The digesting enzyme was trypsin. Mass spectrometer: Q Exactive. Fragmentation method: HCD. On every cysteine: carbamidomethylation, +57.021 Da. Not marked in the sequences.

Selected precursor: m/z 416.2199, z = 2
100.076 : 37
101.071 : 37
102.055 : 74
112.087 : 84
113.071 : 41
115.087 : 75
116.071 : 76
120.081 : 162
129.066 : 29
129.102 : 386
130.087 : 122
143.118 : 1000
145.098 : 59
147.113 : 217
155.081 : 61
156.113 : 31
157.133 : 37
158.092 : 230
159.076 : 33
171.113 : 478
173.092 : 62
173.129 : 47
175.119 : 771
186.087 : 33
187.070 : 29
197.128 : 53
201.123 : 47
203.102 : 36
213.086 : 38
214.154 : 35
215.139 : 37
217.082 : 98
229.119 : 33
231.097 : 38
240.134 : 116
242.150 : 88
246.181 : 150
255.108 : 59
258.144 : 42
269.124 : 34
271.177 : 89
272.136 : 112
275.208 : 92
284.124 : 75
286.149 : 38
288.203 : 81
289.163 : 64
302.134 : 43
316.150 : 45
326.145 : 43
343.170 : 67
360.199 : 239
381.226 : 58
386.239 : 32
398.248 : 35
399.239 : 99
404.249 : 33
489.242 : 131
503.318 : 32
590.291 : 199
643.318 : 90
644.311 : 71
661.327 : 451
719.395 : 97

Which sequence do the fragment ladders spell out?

The precursor's neutral mass is 830.425 Da, given m/z 416.2199 and charge 2+.

y series | from C-terminus | start H2O + H+ (19.018):
y1 175.119: +156.101 = R
y2 289.163: +114.044 = N
y3 360.199: +71.036 = A
y4 489.242: +129.043 = E
y5 590.291: +101.049 = T
y6 661.327: +71.036 = A
MH+ exceeds the last y ion by 170.11, corresponding to maybe A + V, or G + L/I; order not shown

b series (read from the N-terminus; start 1.007, a proton):
b2 171.113: +170.106 = maybe A + V, or G + L/I; order not shown
b3 242.150: +71.037 = A

The steps fix <gap 170.106>ATEANR, where a mass stands for residues that they leave open.

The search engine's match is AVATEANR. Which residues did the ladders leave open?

Gap 170.106 -> AV (170.106)
Calculated mass 830.425 Da; observed 830.425 Da.

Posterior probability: 99%
Peak assignments:
143.118	a2
175.119	y1
171.113	b2
661.327	y6
360.199	y3
158.092	y1-NH3
590.291	y5
489.242	y4
272.136	y2-NH3
643.318	y6-H2O
242.150	b3
112.087	imm. R-NH3
284.124	internal ATE-H2O
102.055	imm. E
343.170	y3-NH3
289.163	y2
173.092	internal AT
155.081	internal AT-H2O
145.098	internal AT-CO
302.134	internal ATE
213.086	internal TE-H2O
231.097	internal TE
203.102	internal TE-CO
214.154	a3
186.087	internal AN